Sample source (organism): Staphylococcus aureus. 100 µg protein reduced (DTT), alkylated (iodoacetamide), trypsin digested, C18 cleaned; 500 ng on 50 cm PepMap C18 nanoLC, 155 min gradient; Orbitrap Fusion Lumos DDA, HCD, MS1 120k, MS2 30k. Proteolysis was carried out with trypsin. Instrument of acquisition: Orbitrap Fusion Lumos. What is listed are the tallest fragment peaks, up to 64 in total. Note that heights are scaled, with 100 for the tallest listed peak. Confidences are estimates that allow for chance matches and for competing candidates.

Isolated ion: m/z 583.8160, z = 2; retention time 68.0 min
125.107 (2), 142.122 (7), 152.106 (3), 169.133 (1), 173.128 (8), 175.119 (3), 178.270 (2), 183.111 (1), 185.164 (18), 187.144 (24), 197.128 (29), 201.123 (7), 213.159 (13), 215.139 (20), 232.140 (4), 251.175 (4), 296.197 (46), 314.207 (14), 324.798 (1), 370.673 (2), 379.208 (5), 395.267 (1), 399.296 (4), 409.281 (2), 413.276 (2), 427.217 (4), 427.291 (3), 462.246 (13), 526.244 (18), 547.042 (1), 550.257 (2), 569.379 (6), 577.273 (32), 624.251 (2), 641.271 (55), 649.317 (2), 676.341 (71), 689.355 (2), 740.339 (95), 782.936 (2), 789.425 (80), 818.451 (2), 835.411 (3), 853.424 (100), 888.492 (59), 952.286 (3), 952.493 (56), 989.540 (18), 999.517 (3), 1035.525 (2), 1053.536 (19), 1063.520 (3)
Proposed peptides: {"LTVLVDM[Oxidation]FGR": "99%"}
PTMs: oxidation on M7 | Formula: C52H87N13O15S | Calculated monoisotopic mass: 1165.6165 Da | Mass error: +0.8 ppm | Share of listed intensity explained: 94% | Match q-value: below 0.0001 | Precursor neutral mass: 1165.617 Da | Order taken from the database: none
Identified fragments:
125.107 2 ?
142.122 7 ?
152.106 3 ?
169.133 1 ?
173.128 8 internal-TV-CO
175.119 3 y1
178.270 2 ?
183.111 1 internal-TV-H2O
185.164 18 internal-VL-CO
187.144 24 a2
197.128 29 b2-H2O
201.123 7 internal-TV
213.159 13 internal-VL
215.139 20 b2
232.140 4 y2
251.175 4 ?
296.197 46 b3-H2O
314.207 14 b3
324.798 1 ?
370.673 2 y6 2+
379.208 5 y3
395.267 1 ?
399.296 4 a4
409.281 2 b4-H2O
413.276 2 internal-TVLV
427.217 4 y7 2+
427.291 3 b4
462.246 13 y4-CH4SO
526.244 18 y4
547.042 1 ?
550.257 2 ?
569.379 6 ?
577.273 32 y5-CH4SO
624.251 2 ?
641.271 55 y5
649.317 2 ?
676.341 71 y6-CH4SO
689.355 2 ?
740.339 95 y6
782.936 2 ?
789.425 80 y7-CH4SO
818.451 2 ?
835.411 3 y7-H2O
853.424 100 y7
888.492 59 y8-CH4SO
952.286 3 ?
952.493 56 y8
989.540 18 y9-CH4SO
999.517 3 ?
1035.525 2 y9-H2O
1053.536 19 y9
1063.520 3 ?